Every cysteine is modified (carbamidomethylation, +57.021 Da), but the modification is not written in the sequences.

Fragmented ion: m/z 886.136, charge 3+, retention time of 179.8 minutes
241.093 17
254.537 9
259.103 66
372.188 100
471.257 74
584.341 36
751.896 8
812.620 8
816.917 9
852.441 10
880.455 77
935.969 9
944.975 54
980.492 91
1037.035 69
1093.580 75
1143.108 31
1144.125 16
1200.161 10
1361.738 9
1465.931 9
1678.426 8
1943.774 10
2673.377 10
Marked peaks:
241.093  b_3-H2O
259.103  b_3
372.188  b_4
471.257  b_5
584.341  b_6
751.896  y_13 2+
880.455  y_16 2+
935.969  y_17-H2O 2+
944.975  y_17 2+
980.492  y_18 2+
1037.035  y_19 2+
1093.580  y_20 2+
1143.108  y_21 2+
Matches: {"[+43.0058]-GSALVILAEGAEEMEAVITADVLRR": "40%"}

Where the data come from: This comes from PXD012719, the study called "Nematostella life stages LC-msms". The sample material stems from Nematostella vectensis. Digestion was done with trypsin. Acquisition: HCD on Q Exactive.